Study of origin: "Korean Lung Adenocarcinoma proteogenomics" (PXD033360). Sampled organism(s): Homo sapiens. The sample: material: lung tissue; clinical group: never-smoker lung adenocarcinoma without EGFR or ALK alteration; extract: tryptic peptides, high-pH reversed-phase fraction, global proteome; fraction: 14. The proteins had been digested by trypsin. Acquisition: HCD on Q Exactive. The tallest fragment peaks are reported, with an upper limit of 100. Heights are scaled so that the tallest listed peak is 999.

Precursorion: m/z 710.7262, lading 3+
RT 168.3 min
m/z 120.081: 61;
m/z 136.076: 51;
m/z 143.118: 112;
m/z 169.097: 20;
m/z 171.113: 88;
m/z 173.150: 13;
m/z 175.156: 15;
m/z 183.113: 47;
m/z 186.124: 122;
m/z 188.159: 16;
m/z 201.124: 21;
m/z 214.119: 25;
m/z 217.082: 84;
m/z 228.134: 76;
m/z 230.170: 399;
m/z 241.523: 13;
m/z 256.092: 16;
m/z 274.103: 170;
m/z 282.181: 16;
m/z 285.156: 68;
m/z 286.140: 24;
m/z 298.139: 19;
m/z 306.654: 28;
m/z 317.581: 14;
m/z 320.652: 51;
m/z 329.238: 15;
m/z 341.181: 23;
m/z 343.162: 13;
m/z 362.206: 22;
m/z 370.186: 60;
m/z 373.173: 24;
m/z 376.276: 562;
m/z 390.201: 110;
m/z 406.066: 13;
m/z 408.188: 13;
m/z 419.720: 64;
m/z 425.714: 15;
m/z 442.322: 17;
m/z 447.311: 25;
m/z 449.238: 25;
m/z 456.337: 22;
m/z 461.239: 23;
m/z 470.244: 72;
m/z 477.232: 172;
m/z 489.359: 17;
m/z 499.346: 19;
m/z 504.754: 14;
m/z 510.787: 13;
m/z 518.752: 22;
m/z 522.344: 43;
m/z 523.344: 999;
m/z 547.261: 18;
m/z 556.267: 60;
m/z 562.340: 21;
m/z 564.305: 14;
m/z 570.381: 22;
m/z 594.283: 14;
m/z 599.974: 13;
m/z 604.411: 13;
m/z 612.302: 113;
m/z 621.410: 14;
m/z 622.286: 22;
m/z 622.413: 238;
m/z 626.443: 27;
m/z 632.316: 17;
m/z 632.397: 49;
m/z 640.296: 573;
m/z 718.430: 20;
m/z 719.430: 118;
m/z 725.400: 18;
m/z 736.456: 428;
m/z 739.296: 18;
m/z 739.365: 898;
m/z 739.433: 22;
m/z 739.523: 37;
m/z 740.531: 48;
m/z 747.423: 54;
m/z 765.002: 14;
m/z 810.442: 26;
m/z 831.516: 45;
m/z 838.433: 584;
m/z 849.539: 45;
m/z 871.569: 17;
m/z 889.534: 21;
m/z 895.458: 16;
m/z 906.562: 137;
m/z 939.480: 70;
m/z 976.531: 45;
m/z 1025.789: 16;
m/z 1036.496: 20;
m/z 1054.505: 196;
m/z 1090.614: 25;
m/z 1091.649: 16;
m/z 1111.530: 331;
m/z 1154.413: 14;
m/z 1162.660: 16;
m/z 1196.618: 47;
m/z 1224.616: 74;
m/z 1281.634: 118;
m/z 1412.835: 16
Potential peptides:
  (+229.16)-C(+57.02)SYVVTN(+0.98)GLGINVFK(+229.16), probability 0.99
PTMs: a TMT 6/10/11-plex tag on the N-terminus, carbamidomethylation on C1, deamidation on N7 and a TMT 6/10/11-plex tag on K15; Molecular formula: C91[13C]8H158N20[15N]2O27S; Calculated monoisotopic mass: 2129.1597 Da; Share of listed intensity explained: 84%; Bonds covered: 14 of 14; Neutral mass: 2129.157 Da
Fragment annotation: 376.276: y1, 523.344: y2, 622.413: y3, 736.456: y4, 849.539: y5, 906.562: y6, 390.201: b1, 477.232: b2, 640.296: b3, 739.365: b4, 838.433: b5, 939.480: b6, 1054.505: b7, 1111.530: b8, 1224.616: b9, 1281.634: b10, 719.430: y4-17, 889.534: y6-17, 622.286: b3-18, 1036.496: b7-18, 362.206: a1, 449.238: a2, 612.302: a3, 810.442: a5, 1196.618: a9, 143.118: internal GL-28, 171.113: internal GL, 183.113: internal VT-18, 186.124: internal NV-28, 201.124: internal VT, 214.119: internal NV, 217.082: internal TN(+0.98), 228.134: internal IN, 256.092: internal TN(+0.98)G-18, 274.103: internal TN(+0.98)G, 285.156: internal GIN, 286.140: internal N(+0.98)GL, 343.162: internal N(+0.98)GLG, 373.173: internal VTN(+0.98)G, 120.081: imm(F), 136.076: imm(Y), 230.170: intact tag